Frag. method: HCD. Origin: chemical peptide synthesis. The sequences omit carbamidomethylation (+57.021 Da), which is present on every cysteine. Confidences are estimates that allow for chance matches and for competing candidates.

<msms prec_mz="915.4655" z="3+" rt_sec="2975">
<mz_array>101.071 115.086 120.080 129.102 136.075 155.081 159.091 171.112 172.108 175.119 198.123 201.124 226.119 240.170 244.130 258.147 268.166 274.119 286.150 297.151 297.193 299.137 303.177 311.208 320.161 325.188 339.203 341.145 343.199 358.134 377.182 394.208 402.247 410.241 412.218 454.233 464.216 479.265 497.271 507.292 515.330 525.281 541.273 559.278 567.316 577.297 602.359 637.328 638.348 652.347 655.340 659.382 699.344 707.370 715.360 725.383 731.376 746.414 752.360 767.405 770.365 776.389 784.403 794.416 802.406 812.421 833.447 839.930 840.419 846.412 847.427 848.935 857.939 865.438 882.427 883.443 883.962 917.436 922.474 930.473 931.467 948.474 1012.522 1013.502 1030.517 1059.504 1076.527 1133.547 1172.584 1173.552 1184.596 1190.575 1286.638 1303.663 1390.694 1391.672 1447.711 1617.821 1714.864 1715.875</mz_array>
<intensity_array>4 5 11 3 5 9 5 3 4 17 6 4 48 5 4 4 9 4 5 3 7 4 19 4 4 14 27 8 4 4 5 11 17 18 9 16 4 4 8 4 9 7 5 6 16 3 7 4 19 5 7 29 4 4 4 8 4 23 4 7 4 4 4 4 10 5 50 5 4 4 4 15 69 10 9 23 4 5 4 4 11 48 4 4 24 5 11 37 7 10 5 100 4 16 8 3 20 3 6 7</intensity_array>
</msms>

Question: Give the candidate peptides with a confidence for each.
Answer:
1) LDPQIASSAFPGLGSLGGQDSSGSLVQR (0.99)

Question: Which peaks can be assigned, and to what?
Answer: Imm-Q 101.071, Imm-F 120.080, internal PG 155.081, internal GL 171.112, y1 175.119, internal PQ-CO 198.123, a2 201.124, internal PQ 226.119, internal LGS 258.147, internal PGL 268.166, y2-NH3 286.150, y2 303.177, internal PGLG 325.188, internal PQI 339.203, internal DPQ 341.145, internal GGQD 358.134, y3 402.247, internal PQIA 410.241, internal PGLGS 412.218, b4 454.233, internal PQIAS 497.271, y4 515.330, b5 567.316, y5 602.359, b6 638.348, y6 659.382, b7-H2O 707.370, y15-H2O^2 715.360, b7 725.383, y7 746.414, b8-H2O 794.416, b8 812.421, y8 833.447, y18-H2O^2 848.935, y18^2 857.939, b9-H2O 865.438, b9 883.443, y19-H2O^2 922.474, y9-H2O 930.473, y19^2 931.467, y9 948.474, b10-H2O 1012.522, b10-NH3 1013.502, b10 1030.517, y10-NH3 1059.504, y10 1076.527, y11 1133.547, y12-NH3 1173.552, b12 1184.596, y12 1190.575, y13-NH3 1286.638, y13 1303.663, y14 1390.694, y15 1447.711, y17 1617.821, y18 1714.864, y18 isotope 1715.875

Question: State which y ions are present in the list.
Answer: y1, y2, y3, y4, y5, y6, y7, y8, y9, y10, y11, y12, y13, y14, y15, y17, y18 and y19.